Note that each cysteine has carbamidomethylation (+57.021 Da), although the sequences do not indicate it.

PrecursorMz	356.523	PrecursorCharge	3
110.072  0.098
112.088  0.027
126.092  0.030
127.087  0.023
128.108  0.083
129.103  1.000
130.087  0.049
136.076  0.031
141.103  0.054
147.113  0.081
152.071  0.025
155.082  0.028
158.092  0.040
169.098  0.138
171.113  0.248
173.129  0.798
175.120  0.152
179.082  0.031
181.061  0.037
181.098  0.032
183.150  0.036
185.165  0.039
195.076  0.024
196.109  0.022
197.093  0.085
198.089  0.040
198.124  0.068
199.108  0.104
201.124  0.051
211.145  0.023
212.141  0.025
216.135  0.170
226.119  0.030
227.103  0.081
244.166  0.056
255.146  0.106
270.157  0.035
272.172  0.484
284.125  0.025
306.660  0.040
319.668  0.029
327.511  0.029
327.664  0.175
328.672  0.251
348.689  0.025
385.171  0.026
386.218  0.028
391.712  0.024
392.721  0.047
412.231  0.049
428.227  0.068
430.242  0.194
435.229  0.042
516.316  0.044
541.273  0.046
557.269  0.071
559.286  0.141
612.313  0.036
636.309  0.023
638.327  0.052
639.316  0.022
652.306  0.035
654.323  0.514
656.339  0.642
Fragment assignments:
175.12 → y1
272.17 → y2
430.24 → y4
559.29 → y5
656.34 → y6
328.67 → y6 2+
199.11 → b2
412.23 → b4
255.15 → b5 2+
638.33 → b6
319.67 → b6 2+
158.09 → y1-NH3
541.27 → y5-H2O
639.32 → y6-NH3
181.10 → b2-H2O
171.11 → a2
284.13 → internal GPE
385.17 → internal GPET
112.09 → imm. R-NH3
First choice: TPRGPETGPR [0.90]
Modifications: none; Elemental formula: C44H74N16O15; Matched intensity: 37%; Bonds covered: 6 of 9; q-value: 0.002; Measured neutral mass: 1066.547 Da; Termini: one end was not made by the enzyme

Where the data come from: Source species: Homo sapiens. The protease used was trypsin. Instrument: Q Exactive (fragmentation by HCD).